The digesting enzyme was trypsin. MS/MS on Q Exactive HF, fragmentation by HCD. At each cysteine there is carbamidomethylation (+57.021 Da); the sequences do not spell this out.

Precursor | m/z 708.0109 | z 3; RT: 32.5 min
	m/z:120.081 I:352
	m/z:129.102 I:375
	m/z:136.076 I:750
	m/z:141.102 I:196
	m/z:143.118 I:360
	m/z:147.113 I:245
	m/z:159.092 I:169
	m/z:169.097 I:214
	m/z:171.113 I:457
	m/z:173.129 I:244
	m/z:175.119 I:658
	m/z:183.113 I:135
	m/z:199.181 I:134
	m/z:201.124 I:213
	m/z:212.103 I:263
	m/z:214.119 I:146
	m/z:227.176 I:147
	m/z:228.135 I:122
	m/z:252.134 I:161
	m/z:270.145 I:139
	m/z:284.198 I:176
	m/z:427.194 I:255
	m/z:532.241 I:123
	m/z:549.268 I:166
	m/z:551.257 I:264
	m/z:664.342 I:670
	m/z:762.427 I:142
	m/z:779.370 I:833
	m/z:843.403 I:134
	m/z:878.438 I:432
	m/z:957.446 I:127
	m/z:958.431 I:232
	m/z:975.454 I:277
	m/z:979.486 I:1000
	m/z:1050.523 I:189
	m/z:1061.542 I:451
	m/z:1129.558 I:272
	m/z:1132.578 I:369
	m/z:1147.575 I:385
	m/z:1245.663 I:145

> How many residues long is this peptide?
Peptide length = 19 residues.

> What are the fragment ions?
175.119 [y1 +R], 551.257 [y4 +NFD], 664.342 [y5 +L], 779.370 [y6 +D], 878.438 [y7 +V], 979.486 [y8 +T], 1050.523 [y9 +A], 1147.575 [y10 +P], 171.113 [b2 +IG], 549.268 [b5 +TYN], 975.454 [b9], 1129.558 [y10-H2O], 532.241 [b5-NH3], 843.403 [b8-H2O], 957.446 [b9-H2O], 958.431 [b9-NH3], 143.118 [a2], 141.102 [int. PA-CO], 169.097 [int. PA], 173.129 [int. TV-CO], 183.113 [int. TV-H2O], 201.124 [int. TV], 212.103 [int. NP], 228.135 [int. LN], 252.134 [int. PAT-H2O], 270.145 [int. PAT], 427.194 [int. NPNT], 120.081 [imm(F)], 136.076 [imm(Y)]

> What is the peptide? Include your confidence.
IGTYNPNTNPATVDLNFDR, probability 99%

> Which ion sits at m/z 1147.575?
The ion at m/z 1147.575 is y10, corresponding to the last 10 residues (PATVDLNFDR), charge 1+.

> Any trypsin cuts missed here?
Zero missed sites.